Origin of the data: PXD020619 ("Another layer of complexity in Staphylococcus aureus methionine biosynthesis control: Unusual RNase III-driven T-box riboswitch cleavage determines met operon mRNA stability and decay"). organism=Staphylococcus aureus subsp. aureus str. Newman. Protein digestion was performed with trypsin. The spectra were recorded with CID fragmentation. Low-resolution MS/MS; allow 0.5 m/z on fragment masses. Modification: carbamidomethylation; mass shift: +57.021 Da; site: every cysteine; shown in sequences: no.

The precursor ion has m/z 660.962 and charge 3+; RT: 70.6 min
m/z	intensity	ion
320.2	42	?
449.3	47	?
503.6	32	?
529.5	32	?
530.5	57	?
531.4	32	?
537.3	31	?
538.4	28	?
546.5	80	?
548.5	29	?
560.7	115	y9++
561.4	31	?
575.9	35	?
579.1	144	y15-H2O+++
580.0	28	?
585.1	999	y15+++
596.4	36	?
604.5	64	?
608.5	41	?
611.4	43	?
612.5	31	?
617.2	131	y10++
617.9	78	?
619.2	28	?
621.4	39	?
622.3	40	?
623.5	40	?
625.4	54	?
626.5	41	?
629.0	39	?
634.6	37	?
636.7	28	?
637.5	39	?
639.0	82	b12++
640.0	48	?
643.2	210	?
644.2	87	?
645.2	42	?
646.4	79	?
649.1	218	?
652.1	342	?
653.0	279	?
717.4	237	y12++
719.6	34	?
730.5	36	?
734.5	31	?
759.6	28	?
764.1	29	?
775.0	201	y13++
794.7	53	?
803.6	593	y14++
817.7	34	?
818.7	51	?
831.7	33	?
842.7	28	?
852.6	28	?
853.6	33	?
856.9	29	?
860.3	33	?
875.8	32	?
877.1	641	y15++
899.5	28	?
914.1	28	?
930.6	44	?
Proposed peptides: {"EVFGDEAIDENGEMNRR": "99%"}
Formula: C80H125N25O32S
Matched intensity: 50%
Backbone bonds with an ion: 7 of 16
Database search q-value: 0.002
Precursor neutral mass: 1979.864 Da